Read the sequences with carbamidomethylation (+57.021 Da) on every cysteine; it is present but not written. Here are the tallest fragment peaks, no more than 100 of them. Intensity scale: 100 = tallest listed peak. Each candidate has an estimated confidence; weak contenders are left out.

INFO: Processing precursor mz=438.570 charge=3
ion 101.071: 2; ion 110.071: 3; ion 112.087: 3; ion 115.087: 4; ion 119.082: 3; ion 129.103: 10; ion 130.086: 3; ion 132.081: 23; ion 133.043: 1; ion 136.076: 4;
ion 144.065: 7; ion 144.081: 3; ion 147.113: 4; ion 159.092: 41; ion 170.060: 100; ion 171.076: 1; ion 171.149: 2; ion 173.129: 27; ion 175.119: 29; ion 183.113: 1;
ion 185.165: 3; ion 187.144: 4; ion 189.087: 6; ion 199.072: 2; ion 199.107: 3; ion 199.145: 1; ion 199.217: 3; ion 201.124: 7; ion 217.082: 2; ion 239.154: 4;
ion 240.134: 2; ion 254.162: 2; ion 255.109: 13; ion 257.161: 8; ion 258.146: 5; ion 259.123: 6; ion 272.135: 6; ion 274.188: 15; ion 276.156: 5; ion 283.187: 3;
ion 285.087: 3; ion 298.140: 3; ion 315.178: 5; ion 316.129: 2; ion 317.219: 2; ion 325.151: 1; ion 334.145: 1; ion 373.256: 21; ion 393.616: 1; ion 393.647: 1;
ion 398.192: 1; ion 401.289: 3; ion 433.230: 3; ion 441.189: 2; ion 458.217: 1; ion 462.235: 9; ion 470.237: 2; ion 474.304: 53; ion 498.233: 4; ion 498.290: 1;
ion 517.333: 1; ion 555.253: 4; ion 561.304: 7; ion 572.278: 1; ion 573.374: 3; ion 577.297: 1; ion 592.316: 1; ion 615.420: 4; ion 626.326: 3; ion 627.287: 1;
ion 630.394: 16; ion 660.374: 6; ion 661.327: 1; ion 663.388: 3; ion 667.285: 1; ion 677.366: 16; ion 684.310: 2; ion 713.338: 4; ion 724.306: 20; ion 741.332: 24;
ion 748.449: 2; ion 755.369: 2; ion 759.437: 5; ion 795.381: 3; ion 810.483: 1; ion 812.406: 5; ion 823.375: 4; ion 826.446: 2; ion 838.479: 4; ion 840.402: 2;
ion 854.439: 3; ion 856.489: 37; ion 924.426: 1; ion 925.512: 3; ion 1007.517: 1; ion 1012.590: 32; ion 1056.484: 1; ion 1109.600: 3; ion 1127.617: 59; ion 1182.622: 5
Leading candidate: WDRPEGVTVVR
Estimated confidence: 0.99
Chemical formula: C58H92N18O17
Intensity explained: 58%
Bond coverage: 10 of 10
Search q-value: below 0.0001
Measured neutral mass: 1312.688 Da
Order taken from the database: none
Ion assignments:
ion	m/z
imm. R-NH3	112.087
imm. W	159.092
VV-CO internal	171.149
VT-CO internal	173.129
y1	175.119
VT-H2O internal	183.113
VV internal	199.145
VT internal	201.124
GVT-H2O internal	240.134
RP internal	254.162
y2-NH3	257.161
GVT internal	258.146
DR internal	272.135
y2	274.188
b5-NH3++	334.145
y3	373.256
b3-NH3	441.189
b3	458.217
y4	474.304
DRPE internal	498.233
y9-NH3++	498.290
y5	573.374
y6	630.394
b5-NH3	667.285
b5	684.310
a6	713.338
b6-NH3	724.306
b6	741.332
y7	759.437
a7	812.406
b7-NH3	823.375
y8-H2O	838.479
b7	840.402
y8	856.489
b8-NH3	924.426
y9	1012.590
y10-H2O	1109.600
y10	1127.617

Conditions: This sample is of Schistosoma mansoni origin. Enzyme used for proteolysis: trypsin.